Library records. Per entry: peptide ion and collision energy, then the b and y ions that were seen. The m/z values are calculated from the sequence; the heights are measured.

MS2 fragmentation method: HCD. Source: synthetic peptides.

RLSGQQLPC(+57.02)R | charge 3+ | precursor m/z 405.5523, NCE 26
```text
175.119 | 6 y1
216.605 | 11 y3^2
270.192 | 5 b2
271.656 | 12 b5^2
335.150 | 4 y2
335.685 | 3 b6^2
357.224 | 7 b3
392.227 | 1 b7^2
414.246 | 12 b4
432.202 | 100 y3
542.305 | 26 b5
545.286 | 14 y4
670.363 | 44 b6
673.345 | 7 y5
783.447 | 3 b7
```

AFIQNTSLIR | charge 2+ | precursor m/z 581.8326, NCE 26
```text
175.119 | 11 y1
219.113 | 60 b2
288.203 | 7 y2
332.197 | 21 b3
401.287 | 7 y3
416.238 | 13 y7^2
460.255 | 6 b4
472.780 | 38 y8^2
488.319 | 18 y4
546.314 | 9 y9^2
574.298 | 5 b5
589.367 | 39 y5
675.346 | 3 b6
703.410 | 100 y6
831.468 | 92 y7
944.552 | 52 y8
```

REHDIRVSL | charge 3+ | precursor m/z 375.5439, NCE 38
```text
110.071 | 100 imm. H
132.102 | 15 y1
212.109 | 27 b3^2
219.134 | 9 y2
269.622 | 29 b4^2
286.151 | 71 b2
326.164 | 4 b5^2
404.215 | 18 b6^2
423.210 | 20 b3
474.303 | 42 y4
538.237 | 58 b4
587.388 | 35 y5
651.321 | 8 b5
702.414 | 19 y6
```

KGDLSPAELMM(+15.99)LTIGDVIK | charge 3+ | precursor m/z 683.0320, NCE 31
```text
147.113 | 19 y1
260.197 | 16 y2
301.151 | 2 b3
335.182 | 1 b7^2
359.265 | 11 y3
373.226 | 2 y7^2
399.703 | 9 b8^2
414.235 | 6 b4
456.245 | 20 b9^2
474.292 | 9 y4
501.267 | 20 b5
503.286 | 9 y9^2
521.766 | 10 b10^2
531.314 | 51 y5
568.806 | 8 y10^2
595.283 | 15 b11^2
644.398 | 46 y6
669.357 | 17 b7
702.349 | 10 b13^2
745.445 | 100 y7
773.915 | 4 y14^2
798.399 | 96 b8
858.529 | 68 y8
911.483 | 100 b9
1005.565 | 44 y9
1042.524 | 44 b10
1136.605 | 12 y10
1189.559 | 16 b11
1302.643 | 2 b12
```

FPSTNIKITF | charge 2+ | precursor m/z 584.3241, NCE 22
```text
166.086 | 18 y1
245.128 | 21 b2
267.134 | 46 y2
332.160 | 5 b3
380.218 | 3 y3
433.208 | 2 b4
451.261 | 9 b8^2
462.263 | 7 y8^2
501.785 | 48 b9^2
508.313 | 10 y4
510.790 | 100 y9^2
547.251 | 3 b5
621.397 | 5 y5
660.335 | 15 b6
735.440 | 9 y6
788.430 | 15 b7
836.488 | 8 y7
901.514 | 35 b8
923.520 | 38 y8
1002.562 | 11 b9
1020.572 | 9 y9
```

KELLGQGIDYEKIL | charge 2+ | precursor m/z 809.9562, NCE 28
```text
245.186 | 15 y2
258.145 | 10 b2
371.229 | 13 b3
373.281 | 12 y3
484.313 | 16 b4
623.819 | 4 b11^2
665.387 | 4 y5
669.393 | 9 b6
687.867 | 15 b12^2
744.409 | 100 b13^2
780.414 | 5 y6
839.499 | 9 b8
950.519 | 5 y8
954.525 | 16 b9
1117.589 | 18 b10
1135.599 | 12 y10
1246.631 | 41 b11
1248.683 | 5 y11
1374.726 | 11 b12
```

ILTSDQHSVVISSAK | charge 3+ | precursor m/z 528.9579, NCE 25
```text
227.175 | 14 b2
328.223 | 1 b3
392.214 | 2 y4
505.298 | 1 y5
528.296 | 9 y10^2
585.809 | 2 y11^2
604.366 | 2 y6
629.325 | 9 y12^2
679.849 | 100 y13^2
703.435 | 1 y7
736.391 | 20 y14^2
790.467 | 3 y8
927.526 | 1 y9
```

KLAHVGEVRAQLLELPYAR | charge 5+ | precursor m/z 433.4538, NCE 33
```text
175.119 | 32 y1
225.645 | 1 b4^2
246.156 | 26 y2
253.640 | 61 y4^2
275.179 | 1 b5^2
313.223 | 2 b3
368.211 | 1 b7^2
397.232 | 33 b11^3
409.219 | 66 y3
434.926 | 15 b12^3
450.282 | 11 b4
506.272 | 100 y4
549.351 | 6 b5
587.335 | 8 y10^2
595.344 | 59 b11^2
619.356 | 3 y5
641.358 | 4 y17^3
651.886 | 60 b12^2
708.428 | 23 b13^2
735.415 | 2 b7
748.399 | 1 y6
772.949 | 16 b14^2
```

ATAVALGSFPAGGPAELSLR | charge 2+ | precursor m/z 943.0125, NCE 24
```text
175.119 | 2 y1
244.129 | 3 b3
288.203 | 1 y2
343.198 | 6 b4
375.235 | 4 y3
414.235 | 13 b5
488.319 | 4 y4
527.319 | 13 b6
534.296 | 2 y11^2
584.340 | 6 b7
607.830 | 1 y12^2
617.362 | 1 y5
671.372 | 7 b8
736.399 | 5 y15^2
771.917 | 4 y16^2
785.452 | 4 y7
818.441 | 9 b9
821.452 | 2 y17^2
842.473 | 4 y8
899.495 | 8 y9
970.532 | 3 y10
1067.584 | 100 y11
1214.653 | 17 y12
1301.685 | 13 y13
1358.706 | 35 y14
1471.790 | 10 y15
1542.828 | 7 y16
```

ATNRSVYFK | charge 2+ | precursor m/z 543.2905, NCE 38
```text
147.113 | 94 y1
173.092 | 7 b2
265.638 | 2 b5^2
287.135 | 1 b3
294.181 | 54 y2
400.227 | 2 y6^2
443.236 | 26 b4
457.245 | 13 y3
507.772 | 2 y8^2
530.268 | 43 b5
629.337 | 100 b6
643.345 | 2 y5
792.400 | 84 b7
799.446 | 1 y6
913.489 | 15 y7
939.468 | 11 b8
1014.537 | 3 y8
```

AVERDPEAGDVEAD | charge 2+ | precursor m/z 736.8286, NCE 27
```text
134.045 | 28 y1
171.113 | 10 b2
205.082 | 33 y2
300.155 | 8 b3
334.124 | 16 y3
399.193 | 3 b7^2
433.193 | 6 y4
434.712 | 8 b8^2
456.257 | 7 b4
463.222 | 3 b9^2
520.736 | 93 b10^2
570.270 | 42 b11^2
571.283 | 18 b5
605.241 | 3 y6
634.791 | 45 b12^2
668.336 | 2 b6
670.310 | 16 b13^2
676.278 | 4 y7
797.379 | 32 b7
868.416 | 30 b8
902.374 | 4 y9
925.437 | 12 b9
1040.464 | 100 b10
1139.533 | 50 b11
1173.502 | 2 y11
1268.575 | 33 b12
1302.544 | 4 y12
```

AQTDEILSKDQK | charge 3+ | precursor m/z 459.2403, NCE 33
```text
147.113 | 36 y1
200.103 | 76 b2
259.650 | 2 y4^2
275.171 | 65 y2
301.151 | 4 b3
303.166 | 8 y5^2
359.708 | 12 y6^2
390.198 | 39 y3
416.178 | 2 b4
416.250 | 11 y7^2
480.772 | 14 y8^2
518.293 | 25 y4
538.285 | 20 y9^2
545.220 | 3 b5
588.809 | 30 y10^2
605.325 | 100 y5
615.304 | 5 b11^2
658.304 | 1 b6
718.409 | 87 y6
831.493 | 25 y7
960.536 | 11 y8
1075.563 | 3 y9
```

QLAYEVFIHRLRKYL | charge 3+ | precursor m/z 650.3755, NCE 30
```text
132.102 | 9 y1
242.150 | 13 b2
313.187 | 6 b3
424.777 | 1 y6^2
493.306 | 2 y7^2
549.848 | 5 y8^2
623.383 | 22 y9^2
672.917 | 42 y10^2
737.438 | 66 y11^2
818.970 | 53 y12^2
854.488 | 100 y13^2
911.030 | 10 y14^2
```

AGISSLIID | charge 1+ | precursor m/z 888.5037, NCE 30
```text
242.150 | 18 b3
247.129 | 11 y2
329.182 | 23 b4
360.213 | 3 y3
416.214 | 47 b5
473.297 | 2 y4
529.298 | 100 b6
642.382 | 47 b7
755.466 | 3 b8
```